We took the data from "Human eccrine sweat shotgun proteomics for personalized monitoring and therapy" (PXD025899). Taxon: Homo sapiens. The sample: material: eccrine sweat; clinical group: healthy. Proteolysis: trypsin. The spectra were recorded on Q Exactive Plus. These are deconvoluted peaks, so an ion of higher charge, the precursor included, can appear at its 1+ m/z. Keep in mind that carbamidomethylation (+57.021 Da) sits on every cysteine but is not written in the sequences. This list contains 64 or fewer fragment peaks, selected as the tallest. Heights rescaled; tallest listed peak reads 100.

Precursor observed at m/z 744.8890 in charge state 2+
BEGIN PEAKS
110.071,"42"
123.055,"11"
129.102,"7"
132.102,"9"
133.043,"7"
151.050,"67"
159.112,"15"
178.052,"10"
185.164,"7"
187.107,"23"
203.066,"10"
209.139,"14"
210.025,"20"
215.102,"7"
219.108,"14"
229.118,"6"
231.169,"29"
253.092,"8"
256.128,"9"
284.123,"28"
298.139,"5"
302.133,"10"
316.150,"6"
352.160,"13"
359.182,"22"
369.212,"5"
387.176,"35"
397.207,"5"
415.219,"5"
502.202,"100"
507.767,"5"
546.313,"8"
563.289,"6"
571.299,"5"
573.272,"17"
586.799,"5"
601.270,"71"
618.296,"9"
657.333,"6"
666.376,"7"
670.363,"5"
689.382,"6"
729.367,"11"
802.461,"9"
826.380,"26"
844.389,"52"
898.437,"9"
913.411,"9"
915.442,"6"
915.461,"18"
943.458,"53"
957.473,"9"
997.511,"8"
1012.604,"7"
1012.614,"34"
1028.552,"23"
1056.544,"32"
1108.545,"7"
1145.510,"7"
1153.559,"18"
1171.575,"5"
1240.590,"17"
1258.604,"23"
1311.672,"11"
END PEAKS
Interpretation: unassigned
Observed mass: 1487.763 Da